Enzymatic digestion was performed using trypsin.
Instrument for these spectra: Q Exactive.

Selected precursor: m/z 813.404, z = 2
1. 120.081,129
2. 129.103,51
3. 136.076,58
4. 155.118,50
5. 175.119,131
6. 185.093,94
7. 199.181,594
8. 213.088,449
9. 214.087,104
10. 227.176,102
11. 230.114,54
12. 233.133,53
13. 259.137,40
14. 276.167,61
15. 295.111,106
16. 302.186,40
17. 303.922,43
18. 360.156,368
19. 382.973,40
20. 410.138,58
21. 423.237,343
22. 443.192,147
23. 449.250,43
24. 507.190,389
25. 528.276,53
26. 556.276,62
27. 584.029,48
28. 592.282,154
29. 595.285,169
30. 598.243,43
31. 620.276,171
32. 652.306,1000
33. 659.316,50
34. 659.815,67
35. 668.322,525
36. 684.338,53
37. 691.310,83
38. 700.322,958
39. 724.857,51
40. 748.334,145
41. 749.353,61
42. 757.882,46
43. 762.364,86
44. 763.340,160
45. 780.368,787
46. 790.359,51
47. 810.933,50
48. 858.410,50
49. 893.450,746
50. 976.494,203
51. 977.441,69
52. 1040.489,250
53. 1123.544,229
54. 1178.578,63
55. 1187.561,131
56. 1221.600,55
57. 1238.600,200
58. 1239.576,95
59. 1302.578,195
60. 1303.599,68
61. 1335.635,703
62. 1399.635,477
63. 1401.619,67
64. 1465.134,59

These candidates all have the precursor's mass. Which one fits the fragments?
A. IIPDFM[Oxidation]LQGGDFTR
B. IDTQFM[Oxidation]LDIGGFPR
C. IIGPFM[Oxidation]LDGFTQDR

Result: A, IIPDFM[Oxidation]LQGGDFTR. b and y ions matched to peaks: 13 for A, 1 for B and 4 for C.

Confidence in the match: confident, 99%
Assigned peaks:
y(1) 175.119
y(2) 276.167
y(3) 423.237
y(5) 595.285
y(6) 652.306
y(7) 780.368
y(8) 893.450
y(9) 1040.489
y(10) 1187.561
y(11) 1302.578
y(12) 1399.635
y(12)^2+ 700.322
b(2) 227.176
y(7)-NH3 763.340
y(12)-CH4SO 1335.635
y(12)-CH4SO^2+ 668.322
y(12)-H2O^2+ 691.310
a(2) 199.181
int. PD-CO 185.093
int. PD 213.088
int. FM[Oxidation] 295.111
int. PDF 360.156
int. DFM[Oxidation] 410.138
int. PDFM[Oxidation] 507.190
int. PDFM[Oxidation]L 620.276
int. PDFM[Oxidation]LQ 748.334
imm F 120.081